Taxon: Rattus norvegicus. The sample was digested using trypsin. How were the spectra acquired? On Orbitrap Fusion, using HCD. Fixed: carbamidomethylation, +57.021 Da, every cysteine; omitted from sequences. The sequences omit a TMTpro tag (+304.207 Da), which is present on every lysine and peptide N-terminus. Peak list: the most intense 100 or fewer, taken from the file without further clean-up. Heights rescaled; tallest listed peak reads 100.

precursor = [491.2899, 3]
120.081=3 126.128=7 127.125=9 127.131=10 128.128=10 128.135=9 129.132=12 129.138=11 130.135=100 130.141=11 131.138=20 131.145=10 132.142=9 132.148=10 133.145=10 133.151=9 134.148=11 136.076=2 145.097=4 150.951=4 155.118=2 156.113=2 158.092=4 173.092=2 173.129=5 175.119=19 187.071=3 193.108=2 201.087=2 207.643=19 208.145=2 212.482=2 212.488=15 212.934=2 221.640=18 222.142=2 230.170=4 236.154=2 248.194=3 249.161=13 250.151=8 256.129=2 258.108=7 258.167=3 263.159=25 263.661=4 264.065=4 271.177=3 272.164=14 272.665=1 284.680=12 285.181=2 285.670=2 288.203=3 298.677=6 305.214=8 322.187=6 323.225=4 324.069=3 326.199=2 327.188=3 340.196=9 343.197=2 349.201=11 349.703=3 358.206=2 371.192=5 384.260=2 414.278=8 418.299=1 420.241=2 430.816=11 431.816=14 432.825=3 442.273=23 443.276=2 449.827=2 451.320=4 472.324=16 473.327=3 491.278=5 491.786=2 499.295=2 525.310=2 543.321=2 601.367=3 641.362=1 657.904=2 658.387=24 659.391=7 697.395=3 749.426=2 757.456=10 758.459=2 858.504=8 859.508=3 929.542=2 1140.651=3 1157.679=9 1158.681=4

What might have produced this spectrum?
HTATVGEALLR
Confidence: firm

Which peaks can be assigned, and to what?
tag reporter at 126.128, tag reporter at 127.125, tag reporter at 127.131, tag reporter at 128.128, tag reporter at 128.135, tag reporter at 129.132, tag reporter at 129.138, tag reporter at 130.135, tag reporter at 130.141, tag reporter at 131.138, tag reporter at 131.145, tag reporter at 132.142, tag reporter at 132.148, tag reporter at 133.145, tag reporter at 133.151, tag reporter at 134.148, internal TA-CO at 145.097, y1-NH3 at 158.092, internal TA at 173.092, y1 at 175.119, internal GE at 187.071, internal EA at 201.087, b1^2+ at 221.640, b1^2+ isotope at 222.142, internal GEA at 258.108, b2-H2O^2+ at 263.159, b2-H2O^2+ isotope at 263.661, y2-NH3 at 271.177, b2^2+ at 272.164, b2^2+ isotope at 272.665, y2 at 288.203, b3-H2O^2+ at 298.677, cleaved tag at 305.214, b4-H2O^2+ at 349.201, b4-H2O^2+ isotope at 349.703, b4^2+ at 358.206, internal GEAL at 371.192, y3-NH3 at 384.260, a1 at 414.278, b1 at 442.273, b1 isotope at 443.276, y4 at 472.324, y4 isotope at 473.327, b2-H2O at 525.310, b2 at 543.321, y5 at 601.367, y6-NH3 at 641.362, y6 at 658.387, y6 isotope at 659.391, b4-H2O at 697.395, y7 at 757.456, y7 isotope at 758.459, y8 at 858.504, y8 isotope at 859.508, y9 at 929.542

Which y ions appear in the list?
y1, y2, y4, y5, y6, y7, y8 and y9.